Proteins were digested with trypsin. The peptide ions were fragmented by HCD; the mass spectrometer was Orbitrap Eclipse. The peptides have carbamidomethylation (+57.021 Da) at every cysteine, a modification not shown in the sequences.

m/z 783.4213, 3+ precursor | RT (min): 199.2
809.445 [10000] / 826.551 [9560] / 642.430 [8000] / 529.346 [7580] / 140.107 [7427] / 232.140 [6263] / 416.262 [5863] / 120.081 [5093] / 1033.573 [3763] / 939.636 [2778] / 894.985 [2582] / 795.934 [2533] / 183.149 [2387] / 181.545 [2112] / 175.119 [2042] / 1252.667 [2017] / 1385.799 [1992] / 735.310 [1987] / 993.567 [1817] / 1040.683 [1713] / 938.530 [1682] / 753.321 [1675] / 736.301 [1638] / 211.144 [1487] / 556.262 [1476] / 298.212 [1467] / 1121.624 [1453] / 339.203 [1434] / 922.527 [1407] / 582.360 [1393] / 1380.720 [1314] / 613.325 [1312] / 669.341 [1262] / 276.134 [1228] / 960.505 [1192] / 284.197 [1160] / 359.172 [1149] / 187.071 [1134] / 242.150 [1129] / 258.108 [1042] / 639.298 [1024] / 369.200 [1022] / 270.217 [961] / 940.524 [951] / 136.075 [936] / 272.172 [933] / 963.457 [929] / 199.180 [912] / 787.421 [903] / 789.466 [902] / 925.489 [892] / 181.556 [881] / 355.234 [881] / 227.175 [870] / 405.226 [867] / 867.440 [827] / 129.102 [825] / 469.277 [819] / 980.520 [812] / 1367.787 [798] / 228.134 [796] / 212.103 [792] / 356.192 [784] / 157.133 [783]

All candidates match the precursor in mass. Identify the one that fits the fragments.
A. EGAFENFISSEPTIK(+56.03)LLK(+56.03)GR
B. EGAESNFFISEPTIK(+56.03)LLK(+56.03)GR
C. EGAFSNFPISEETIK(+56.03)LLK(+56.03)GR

C fits best. Count the b and y ions that match: 10 for A, 10 for B and 13 for C.

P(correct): 0.90
Peak annotations: {"y1": 175.119, "y2": 232.140, "y3": 416.262, "y4": 529.346, "y5": 642.430, "y6": 826.551, "y7": 939.636, "y8": 1040.683, "y11": 1385.799, "b2": 187.071, "b3": 258.108, "b7": 753.321, "b9": 963.457, "y11-H2O": 1367.787, "y13-H2O(2+)": 789.466, "b7-H2O": 735.310, "b7-NH3": 736.301, "PI-CO internal": 183.149, "LL-CO internal": 199.180, "PI internal": 211.144, "LL internal": 227.175, "K(+56.03)G internal": 242.150, "IK(+56.03)-CO internal": 270.217, "GAF internal": 276.134, "IK(+56.03) internal": 298.212, "LK(+56.03)G internal": 355.234, "NFP internal": 359.172, "PISEE internal": 556.262, "imm. F": 120.081}